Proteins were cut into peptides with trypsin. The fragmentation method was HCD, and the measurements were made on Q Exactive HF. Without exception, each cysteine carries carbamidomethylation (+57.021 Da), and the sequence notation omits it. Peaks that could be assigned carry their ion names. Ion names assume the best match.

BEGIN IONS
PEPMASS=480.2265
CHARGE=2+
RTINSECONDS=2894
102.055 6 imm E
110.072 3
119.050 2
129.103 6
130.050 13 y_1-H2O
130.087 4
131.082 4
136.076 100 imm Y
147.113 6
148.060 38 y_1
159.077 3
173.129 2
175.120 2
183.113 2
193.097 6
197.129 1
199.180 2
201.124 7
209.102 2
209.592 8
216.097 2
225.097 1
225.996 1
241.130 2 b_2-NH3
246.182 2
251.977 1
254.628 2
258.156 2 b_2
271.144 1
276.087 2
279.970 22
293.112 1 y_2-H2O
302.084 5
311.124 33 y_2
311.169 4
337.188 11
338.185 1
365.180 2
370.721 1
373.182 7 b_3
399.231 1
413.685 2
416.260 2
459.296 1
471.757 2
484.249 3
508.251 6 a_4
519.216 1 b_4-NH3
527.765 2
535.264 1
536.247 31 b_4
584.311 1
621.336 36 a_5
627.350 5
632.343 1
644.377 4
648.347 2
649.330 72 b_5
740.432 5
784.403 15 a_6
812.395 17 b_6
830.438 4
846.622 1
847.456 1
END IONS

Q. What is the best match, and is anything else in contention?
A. TRDYIYE
Match probability: 0.99